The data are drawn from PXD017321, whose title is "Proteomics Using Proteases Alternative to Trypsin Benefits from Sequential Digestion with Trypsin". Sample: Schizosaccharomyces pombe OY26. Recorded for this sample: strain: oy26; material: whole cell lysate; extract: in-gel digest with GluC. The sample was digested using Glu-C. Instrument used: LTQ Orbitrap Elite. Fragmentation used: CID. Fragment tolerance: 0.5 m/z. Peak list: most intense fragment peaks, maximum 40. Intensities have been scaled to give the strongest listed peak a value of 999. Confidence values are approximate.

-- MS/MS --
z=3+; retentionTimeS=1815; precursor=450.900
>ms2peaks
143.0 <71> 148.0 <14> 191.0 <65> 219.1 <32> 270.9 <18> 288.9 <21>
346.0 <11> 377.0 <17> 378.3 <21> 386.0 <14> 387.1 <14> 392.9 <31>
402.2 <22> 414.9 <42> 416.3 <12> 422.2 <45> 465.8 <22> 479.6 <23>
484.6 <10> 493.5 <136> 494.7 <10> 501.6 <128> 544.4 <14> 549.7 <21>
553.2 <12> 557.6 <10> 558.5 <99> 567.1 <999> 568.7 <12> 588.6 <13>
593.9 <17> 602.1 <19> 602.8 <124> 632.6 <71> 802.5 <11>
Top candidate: SMMAKAKKNNVE
How sure: very strong, 99%
Alternatives: nothing close
Modified residues: none; Elemental formula: C55H99N17O18S2; Share of listed intensity explained: 70%; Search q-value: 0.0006; Source protein: Phosphoglycerate kinase (pgk1, O60101); Protein positions: 265-276; Residues the ladder does not order: K5-V11
Identified fragments:
191.0 → a2
219.1 → b2
378.3 → y10^3+
392.9 → y7-18^2+
422.2 → y11^3+
465.8 → y8^2+
501.6 → y9^2+
567.1 → y10^2+
602.8 → b11^2+
632.6 → y11^2+